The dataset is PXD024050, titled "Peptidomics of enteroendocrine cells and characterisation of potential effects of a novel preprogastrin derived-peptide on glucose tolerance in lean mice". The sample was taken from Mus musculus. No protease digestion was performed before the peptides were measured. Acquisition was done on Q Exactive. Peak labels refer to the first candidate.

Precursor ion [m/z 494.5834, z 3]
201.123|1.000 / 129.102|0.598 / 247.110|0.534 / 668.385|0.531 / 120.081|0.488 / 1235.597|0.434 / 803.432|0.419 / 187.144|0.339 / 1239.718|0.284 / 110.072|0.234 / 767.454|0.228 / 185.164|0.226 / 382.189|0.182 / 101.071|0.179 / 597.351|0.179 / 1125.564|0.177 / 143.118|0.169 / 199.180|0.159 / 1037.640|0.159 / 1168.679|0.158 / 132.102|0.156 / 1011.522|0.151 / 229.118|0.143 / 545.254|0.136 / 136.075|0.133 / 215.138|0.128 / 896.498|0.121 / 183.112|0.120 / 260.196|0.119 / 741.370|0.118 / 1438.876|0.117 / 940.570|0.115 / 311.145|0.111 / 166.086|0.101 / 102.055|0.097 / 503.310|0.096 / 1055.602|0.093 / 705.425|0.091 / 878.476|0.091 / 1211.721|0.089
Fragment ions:
166.086 y1
597.351 y4
668.385 y5
767.454 y6
896.498 y7
1011.522 y8
1125.564 y9
229.118 b2
201.123 a2
741.370 precursor++
503.310 int. AFRK
101.071 imm. Q
102.055 imm. E
120.081 imm. F
Proposed sequence: DLQNDEVAFRKF
Reliability: 99%
Other contenders: none in contention
Mods: none | Monoisotopic mass: 1480.7310 Da | Precursor mass error: -1.8 ppm | Intensity explained: 40% | Cleavages seen: 8 of 11 | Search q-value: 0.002